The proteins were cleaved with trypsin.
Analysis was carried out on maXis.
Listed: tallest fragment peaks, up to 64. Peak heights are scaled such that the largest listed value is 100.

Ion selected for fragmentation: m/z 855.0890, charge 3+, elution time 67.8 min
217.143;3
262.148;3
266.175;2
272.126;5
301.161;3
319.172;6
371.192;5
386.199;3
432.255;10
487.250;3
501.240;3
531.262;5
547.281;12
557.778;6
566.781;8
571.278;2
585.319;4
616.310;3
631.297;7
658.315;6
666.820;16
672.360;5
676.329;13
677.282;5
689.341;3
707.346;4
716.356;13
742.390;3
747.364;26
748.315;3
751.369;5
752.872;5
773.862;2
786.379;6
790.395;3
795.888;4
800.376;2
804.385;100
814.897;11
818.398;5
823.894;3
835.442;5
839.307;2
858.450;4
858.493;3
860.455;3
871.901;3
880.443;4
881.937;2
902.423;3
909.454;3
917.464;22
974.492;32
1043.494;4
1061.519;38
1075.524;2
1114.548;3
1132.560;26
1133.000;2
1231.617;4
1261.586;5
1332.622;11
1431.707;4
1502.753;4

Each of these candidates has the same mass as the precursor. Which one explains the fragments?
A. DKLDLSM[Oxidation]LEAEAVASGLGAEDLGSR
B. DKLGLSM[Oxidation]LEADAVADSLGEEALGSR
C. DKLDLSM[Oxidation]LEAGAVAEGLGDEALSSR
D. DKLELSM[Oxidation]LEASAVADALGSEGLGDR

Candidate A.

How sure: firm
Annotated peaks:
262.148 y2
272.126 internal AEA
301.161 y3-H2O
319.172 y3
371.192 internal AEAV
432.255 y4
531.262 b9^2
547.281 y5
557.778 b10-H2O^2
566.781 b10^2
585.319 b5
616.310 y13^2
631.297 b11^2
658.315 y6-H2O
666.820 b12^2
672.360 b6
676.329 y6
707.346 b13-H2O^2
716.356 b13^2
747.364 y7
786.379 y8-H2O
804.385 y8
814.897 b16-H2O^2
823.894 b16^2
880.443 b17^2
917.464 y9
974.492 y10
1043.494 b9-H2O
1061.519 b9
1114.548 b10-H2O
1132.560 b10
1231.617 y13
1261.586 b11
1332.622 b12
1431.707 b13
1502.753 b14